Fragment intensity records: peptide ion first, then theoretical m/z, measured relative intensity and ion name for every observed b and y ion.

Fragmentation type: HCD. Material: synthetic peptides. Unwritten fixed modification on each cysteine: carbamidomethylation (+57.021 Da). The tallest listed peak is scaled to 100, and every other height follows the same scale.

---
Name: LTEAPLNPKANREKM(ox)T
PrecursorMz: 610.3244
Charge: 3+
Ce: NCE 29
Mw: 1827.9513
mz: [215.139, 267.101, 344.182, 395.196, 415.219, 497.261, 545.787, 602.809, 659.351, 707.877, 739.398, 743.396, 794.383, 807.917, 858.441, 865.420, 993.515, 1090.567, 1204.610, 1317.694]
y: [32, 2, 5, 1, 4, 1, 11, 12, 4, 100, 1, 55, 3, 80, 47, 6, 2, 19, 3, 1]
ion: ["b2", "y2", "b3", "y3", "b4", "y8²⁺", "y9²⁺", "y10²⁺", "y11²⁺", "y12²⁺", "b7", "y13²⁺", "y6", "y14²⁺", "y15²⁺", "y7", "y8", "y9", "y10", "y11"]

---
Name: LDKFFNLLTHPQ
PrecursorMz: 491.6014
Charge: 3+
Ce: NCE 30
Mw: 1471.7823
mz: [147.076, 229.118, 244.129, 381.188, 383.200, 482.236, 504.282, 595.320, 622.843, 651.350, 680.356, 708.404, 765.393, 822.447, 878.477, 969.515, 1116.584]
y: [24, 7, 100, 11, 5, 54, 7, 61, 9, 9, 19, 17, 21, 5, 12, 4, 7]
ion: ["y1", "b2", "y2", "y3", "b6²⁺", "y4", "b4", "y5", "y10²⁺", "b5", "y11²⁺", "y6", "b6", "y7", "b7", "y8", "y9"]

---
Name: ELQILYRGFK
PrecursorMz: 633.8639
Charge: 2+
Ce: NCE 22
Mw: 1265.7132
mz: [147.113, 243.134, 351.203, 371.193, 484.277, 507.304, 512.801, 569.343, 597.361, 670.367, 783.451, 896.535, 916.525, 1024.594, 1120.615]
y: [24, 18, 12, 65, 29, 12, 100, 47, 12, 65, 76, 65, 6, 29, 24]
ion: ["y1", "b2", "y3", "b3", "b4", "y4", "y8²⁺", "y9²⁺", "b5", "y5", "y6", "y7", "b7", "y8", "b9"]

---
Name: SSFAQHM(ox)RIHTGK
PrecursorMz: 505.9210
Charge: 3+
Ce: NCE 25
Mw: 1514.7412
mz: [175.071, 305.182, 322.140, 429.734, 498.264, 562.293, 597.812, 606.291, 671.346, 685.325, 714.862]
y: [24, 4, 4, 8, 16, 16, 64, 8, 100, 8, 16]
ion: ["b2", "y3", "b3", "y7²⁺", "y8²⁺", "y9²⁺", "y10²⁺", "b10²⁺", "y11²⁺", "b12²⁺", "y12²⁺"]

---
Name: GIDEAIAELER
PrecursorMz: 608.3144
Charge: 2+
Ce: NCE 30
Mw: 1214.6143
mz: [171.113, 175.119, 286.140, 304.162, 415.182, 417.246, 486.219, 546.288, 599.304, 617.325, 730.409, 801.446, 930.489, 1045.516]
y: [21, 9, 26, 8, 7, 13, 19, 26, 12, 100, 77, 63, 26, 69]
ion: ["b2", "y1", "b3", "y2", "b4", "y3", "b5", "y4", "b6", "y5", "y6", "y7", "y8", "y9"]

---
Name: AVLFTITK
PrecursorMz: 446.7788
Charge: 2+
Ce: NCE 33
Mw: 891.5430
mz: [147.113, 171.113, 248.160, 284.197, 361.245, 361.726, 411.260, 462.292, 609.361, 722.445, 821.513]
y: [14, 60, 66, 6, 27, 2, 2, 54, 67, 100, 3]
ion: ["y1", "b2", "y2", "b3", "y3", "y6²⁺", "y7²⁺", "y4", "y5", "y6", "y7"]

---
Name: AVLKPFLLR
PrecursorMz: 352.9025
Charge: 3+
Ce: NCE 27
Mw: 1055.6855
mz: [171.113, 175.119, 288.203, 323.208, 387.255, 401.287, 443.797, 493.331, 548.355, 645.408, 773.503]
y: [7, 3, 4, 17, 9, 5, 2, 3, 6, 100, 4]
ion: ["b2", "y1", "y2", "y5²⁺", "y6²⁺", "y3", "y7²⁺", "y8²⁺", "y4", "y5", "y6"]

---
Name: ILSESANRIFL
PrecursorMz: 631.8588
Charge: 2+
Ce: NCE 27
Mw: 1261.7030
mz: [132.102, 227.175, 279.170, 314.207, 436.235, 443.250, 492.777, 518.775, 548.355, 566.311, 575.317, 662.398, 733.436, 820.468, 871.463, 949.510, 984.547, 1036.542, 1131.616, 1149.626]
y: [3, 45, 24, 8, 15, 3, 7, 3, 3, 8, 3, 9, 12, 29, 9, 13, 22, 100, 3, 10]
ion: ["y1", "b2", "y2", "b3", "b8²⁺", "b4", "b9²⁺", "y9²⁺", "y4", "b10²⁺", "y10²⁺", "y5", "y6", "y7", "b8", "y8", "b9", "y9", "b10", "y10"]